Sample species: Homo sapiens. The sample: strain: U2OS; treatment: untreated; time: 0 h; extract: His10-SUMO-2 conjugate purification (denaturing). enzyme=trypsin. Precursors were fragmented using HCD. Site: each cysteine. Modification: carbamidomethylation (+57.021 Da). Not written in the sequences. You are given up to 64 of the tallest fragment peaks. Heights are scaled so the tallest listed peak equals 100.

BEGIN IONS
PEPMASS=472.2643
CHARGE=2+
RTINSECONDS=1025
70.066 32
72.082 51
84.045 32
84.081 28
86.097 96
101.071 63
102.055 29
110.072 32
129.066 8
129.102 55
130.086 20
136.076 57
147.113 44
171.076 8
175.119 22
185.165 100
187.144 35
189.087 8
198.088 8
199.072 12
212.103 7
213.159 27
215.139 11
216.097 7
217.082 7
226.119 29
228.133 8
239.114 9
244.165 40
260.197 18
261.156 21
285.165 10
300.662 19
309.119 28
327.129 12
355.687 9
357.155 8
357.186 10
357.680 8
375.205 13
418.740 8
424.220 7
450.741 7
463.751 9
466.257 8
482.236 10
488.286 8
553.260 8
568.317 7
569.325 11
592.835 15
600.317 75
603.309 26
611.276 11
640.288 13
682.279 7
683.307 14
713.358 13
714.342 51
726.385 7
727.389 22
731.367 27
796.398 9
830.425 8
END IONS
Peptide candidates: {"LVQN(+0.98)NLGGK": "highly likely", "LVQNN(+0.98)LGGK": "less likely"}
The site of the modification is ambiguous.
PTMs: deamidation on N4 | Molecular formula: C40H70N12O14 | Calculated monoisotopic mass: 942.5134 Da | Precursor error: +0.6 ppm | Matched intensity: 47% | Bonds covered: 5 of 8
Interpreted peaks for the first candidate: 147.113 (y1); 261.156 (y3); 488.286 (y5); 603.309 (y6); 731.367 (y7); 213.159 (b2); 129.102 (y1-H2O); 130.086 (y1-NH3); 714.342 (y7-NH3); 553.260 (b5-NH3); 185.165 (a2); 463.751 (prec-NH3^2); 228.133 (int. LGG); 72.082 (imm(V)); 84.045 (imm(Q-NH3)); 84.081 (imm(K-NH3)); 86.097 (imm(L/I)); 101.071 (imm(Q))